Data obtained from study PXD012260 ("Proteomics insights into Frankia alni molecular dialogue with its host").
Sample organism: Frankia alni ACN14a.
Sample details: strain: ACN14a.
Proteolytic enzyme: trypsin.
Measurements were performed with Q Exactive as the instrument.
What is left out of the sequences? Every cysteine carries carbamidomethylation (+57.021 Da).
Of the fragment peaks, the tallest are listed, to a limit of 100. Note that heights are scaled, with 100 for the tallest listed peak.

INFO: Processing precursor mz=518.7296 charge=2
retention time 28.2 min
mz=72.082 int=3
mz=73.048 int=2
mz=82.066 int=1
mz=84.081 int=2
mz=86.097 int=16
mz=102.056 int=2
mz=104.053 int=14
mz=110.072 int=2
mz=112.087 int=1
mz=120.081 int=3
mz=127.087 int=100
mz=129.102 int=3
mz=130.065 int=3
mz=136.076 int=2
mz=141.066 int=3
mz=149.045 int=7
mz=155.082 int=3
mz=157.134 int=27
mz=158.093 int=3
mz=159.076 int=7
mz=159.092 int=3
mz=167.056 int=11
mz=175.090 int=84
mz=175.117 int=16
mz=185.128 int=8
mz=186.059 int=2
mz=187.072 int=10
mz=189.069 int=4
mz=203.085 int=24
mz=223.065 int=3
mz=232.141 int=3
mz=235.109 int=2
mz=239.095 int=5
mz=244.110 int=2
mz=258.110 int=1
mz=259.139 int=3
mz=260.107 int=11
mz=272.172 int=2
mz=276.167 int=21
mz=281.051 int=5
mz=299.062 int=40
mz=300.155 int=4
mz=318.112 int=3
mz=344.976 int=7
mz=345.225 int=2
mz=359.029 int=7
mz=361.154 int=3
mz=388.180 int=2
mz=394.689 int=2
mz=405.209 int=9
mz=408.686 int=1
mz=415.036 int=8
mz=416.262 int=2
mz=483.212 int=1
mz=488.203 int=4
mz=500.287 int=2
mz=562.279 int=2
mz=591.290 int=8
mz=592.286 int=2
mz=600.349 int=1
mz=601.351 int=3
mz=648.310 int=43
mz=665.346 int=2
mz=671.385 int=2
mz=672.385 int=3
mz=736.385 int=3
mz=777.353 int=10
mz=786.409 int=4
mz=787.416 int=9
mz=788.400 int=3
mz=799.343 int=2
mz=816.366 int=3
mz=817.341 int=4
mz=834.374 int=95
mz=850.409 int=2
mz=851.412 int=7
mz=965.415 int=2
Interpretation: AMGEGWETR
Conf.: 0.99
Runners-up: none found
Error: +0.3 ppm
Explained intensity: 52%
Bonds covered: 8 of 8
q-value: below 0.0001
From protein: Probable allantoicase (alc, Q0RQQ6)
Protein's organism: Frankia alni
Ion assignments: imm(E) at 102.056; imm(M) at 104.053; imm(R-17) at 112.087; y1-17 at 158.093; internal GE-28 at 159.076; imm(W) at 159.092; a2 at 175.090; y1 at 175.117; internal GE at 187.072; internal MG at 189.069; b2 at 203.085; internal GW at 244.110; y2-17 at 259.139; b3 at 260.107; y2 at 276.167; internal MGE at 318.112; y3-17 at 388.180; y3 at 405.209; y7-18^2 at 408.686; y8^2 at 483.212; y4 at 591.290; y5 at 648.310; y6 at 777.353; y7-18 at 816.366; y7-17 at 817.341; y7 at 834.374; y8 at 965.415
Probable co-eluting peptide: AIDAM[Oxidation]TAIGR/2 at m/z 517.77, with b2 at 185.128; y2 at 232.141; b3 at 300.155; y3 at 345.225; y4 at 416.262; y8 at 850.409